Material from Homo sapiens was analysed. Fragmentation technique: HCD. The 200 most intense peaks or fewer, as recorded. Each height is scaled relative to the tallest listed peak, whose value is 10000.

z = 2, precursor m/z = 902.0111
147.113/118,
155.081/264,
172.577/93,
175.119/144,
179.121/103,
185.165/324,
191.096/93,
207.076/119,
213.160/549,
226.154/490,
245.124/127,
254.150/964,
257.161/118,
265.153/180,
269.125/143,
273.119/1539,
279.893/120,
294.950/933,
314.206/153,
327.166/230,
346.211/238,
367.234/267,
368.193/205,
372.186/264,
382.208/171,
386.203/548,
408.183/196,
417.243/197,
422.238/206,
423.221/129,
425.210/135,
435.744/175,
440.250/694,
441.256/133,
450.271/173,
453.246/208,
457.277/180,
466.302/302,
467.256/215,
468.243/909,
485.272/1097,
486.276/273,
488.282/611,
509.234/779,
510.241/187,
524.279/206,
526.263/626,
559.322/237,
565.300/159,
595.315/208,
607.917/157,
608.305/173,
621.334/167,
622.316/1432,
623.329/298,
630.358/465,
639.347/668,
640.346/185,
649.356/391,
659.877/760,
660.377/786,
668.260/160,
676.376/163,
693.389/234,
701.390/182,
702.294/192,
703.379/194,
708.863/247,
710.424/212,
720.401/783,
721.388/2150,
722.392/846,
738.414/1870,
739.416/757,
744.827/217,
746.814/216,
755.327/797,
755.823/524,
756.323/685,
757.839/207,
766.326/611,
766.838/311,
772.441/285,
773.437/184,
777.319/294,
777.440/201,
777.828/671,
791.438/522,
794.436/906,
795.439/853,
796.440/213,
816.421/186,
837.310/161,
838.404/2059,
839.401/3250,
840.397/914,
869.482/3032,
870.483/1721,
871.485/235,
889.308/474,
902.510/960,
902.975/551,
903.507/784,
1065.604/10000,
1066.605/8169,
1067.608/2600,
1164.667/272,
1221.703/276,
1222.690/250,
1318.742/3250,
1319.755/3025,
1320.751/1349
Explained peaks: y1 147.11, int(PG) 155.08, a2 185.17, b2 213.16, int(PGV) 254.15, y2-H2O 257.16, int(GNP) 269.13, int(TGN) 273.12, b3 314.21, y3 346.21, int(NPGV) 368.19, int(VTGN) 372.19, int(PAAAA) 382.21, y4 417.24, int(PGVPV) 450.27, int(PAAAAA) 453.25, a5 457.28, b5-H2O 467.26, b5-NH3 468.24, b5 485.27, b5 13C 486.28, y5 488.28, y6 559.32, b6-NH3 565.30, b7-H2O 621.33, b7-NH3 622.32, y7 630.36, b7 639.35, b7 13C 640.35, y15²⁺ 659.88, y15²⁺ 13C 660.38, y8 701.39, a8 710.42, b8-H2O 720.40, b8-NH3 721.39, b8-NH3 13C 722.39, b8 738.41, b8 13C 739.42, y9 772.44, y10 869.48, y10 13C 870.48, y10 13C2 871.49, y12 1065.60, y12 13C 1066.61, y12 13C2 1067.61, y13 1164.67, y14 1221.70, y15 1318.74, y15 13C 1319.76, y15 13C2 1320.75
Peptide: LVTGNPGVPVPAAAAAAAQK (99%)
Mods: none; Matched intensity: 67%; From protein: Muscleblind-like protein 1 (MBNL1, Q9NR56); Protein positions: 156-175